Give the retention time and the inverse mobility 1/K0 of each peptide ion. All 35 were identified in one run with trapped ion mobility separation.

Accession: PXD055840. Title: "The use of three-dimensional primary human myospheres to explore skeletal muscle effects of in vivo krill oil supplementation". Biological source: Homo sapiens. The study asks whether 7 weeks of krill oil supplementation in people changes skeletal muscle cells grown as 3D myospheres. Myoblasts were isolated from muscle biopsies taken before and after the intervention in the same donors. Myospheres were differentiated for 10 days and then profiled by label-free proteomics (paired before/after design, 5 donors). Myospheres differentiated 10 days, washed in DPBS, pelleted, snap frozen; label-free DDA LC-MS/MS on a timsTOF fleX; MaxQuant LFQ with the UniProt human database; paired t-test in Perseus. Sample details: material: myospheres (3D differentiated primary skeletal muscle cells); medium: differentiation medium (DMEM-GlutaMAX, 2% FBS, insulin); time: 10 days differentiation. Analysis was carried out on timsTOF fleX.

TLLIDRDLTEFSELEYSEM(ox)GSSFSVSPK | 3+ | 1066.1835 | 38.3 min | 1.032
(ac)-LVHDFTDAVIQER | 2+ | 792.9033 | 25.8 min | 0.999
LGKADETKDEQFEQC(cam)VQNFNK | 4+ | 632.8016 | 21.5 min | 0.858
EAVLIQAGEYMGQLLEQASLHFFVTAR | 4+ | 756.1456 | 42.1 min | 0.972
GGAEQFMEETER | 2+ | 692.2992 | 20.7 min | 0.903
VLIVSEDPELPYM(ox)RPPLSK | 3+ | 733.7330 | 30.2 min | 0.897
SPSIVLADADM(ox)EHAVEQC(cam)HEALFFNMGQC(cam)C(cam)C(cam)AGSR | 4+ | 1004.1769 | 34.0 min | 1.070
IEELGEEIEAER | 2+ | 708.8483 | 23.7 min | 0.954
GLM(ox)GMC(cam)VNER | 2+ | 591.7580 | 15.7 min | 0.865
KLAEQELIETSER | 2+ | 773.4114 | 18.6 min | 0.995
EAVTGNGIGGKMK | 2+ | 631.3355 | 24.7 min | 0.932
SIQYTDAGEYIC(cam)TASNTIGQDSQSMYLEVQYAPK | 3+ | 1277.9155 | 38.8 min | 1.164
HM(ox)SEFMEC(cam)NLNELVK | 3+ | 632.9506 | 28.2 min | 0.893
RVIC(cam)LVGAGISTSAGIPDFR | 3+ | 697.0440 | 33.0 min | 0.975
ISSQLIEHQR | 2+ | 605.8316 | 12.3 min | 0.898
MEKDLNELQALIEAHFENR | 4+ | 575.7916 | 37.4 min | 0.865
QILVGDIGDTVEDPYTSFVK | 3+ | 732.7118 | 36.9 min | 0.949
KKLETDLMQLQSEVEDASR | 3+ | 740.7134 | 30.2 min | 0.889
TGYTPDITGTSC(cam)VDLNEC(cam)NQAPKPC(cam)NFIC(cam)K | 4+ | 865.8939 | 29.6 min | 0.991
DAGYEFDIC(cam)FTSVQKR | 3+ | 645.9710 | 31.8 min | 0.888
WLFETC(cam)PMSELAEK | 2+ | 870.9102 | 36.7 min | 1.062
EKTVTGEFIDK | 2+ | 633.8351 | 21.2 min | 0.909
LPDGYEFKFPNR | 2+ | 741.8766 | 27.4 min | 0.990
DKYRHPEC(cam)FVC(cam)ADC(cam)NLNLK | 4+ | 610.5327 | 20.7 min | 0.864
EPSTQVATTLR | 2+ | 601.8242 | 15.4 min | 0.877
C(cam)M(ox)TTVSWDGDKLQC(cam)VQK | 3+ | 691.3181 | 21.0 min | 0.893
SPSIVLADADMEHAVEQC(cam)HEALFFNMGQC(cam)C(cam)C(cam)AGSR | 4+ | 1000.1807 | 35.8 min | 1.085
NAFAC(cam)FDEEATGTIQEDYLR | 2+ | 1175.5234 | 35.5 min | 1.239
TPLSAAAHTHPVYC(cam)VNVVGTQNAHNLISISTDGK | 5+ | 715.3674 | 28.2 min | 0.937
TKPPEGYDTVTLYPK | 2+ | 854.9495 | 21.4 min | 1.041
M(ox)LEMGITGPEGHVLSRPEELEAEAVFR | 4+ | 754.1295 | 32.9 min | 0.951
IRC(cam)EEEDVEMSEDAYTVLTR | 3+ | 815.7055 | 30.7 min | 0.911
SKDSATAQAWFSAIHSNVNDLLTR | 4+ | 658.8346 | 37.0 min | 0.895
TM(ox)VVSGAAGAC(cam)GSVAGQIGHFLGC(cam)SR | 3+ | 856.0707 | 32.5 min | 1.104
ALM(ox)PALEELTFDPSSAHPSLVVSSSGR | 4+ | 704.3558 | 34.7 min | 0.963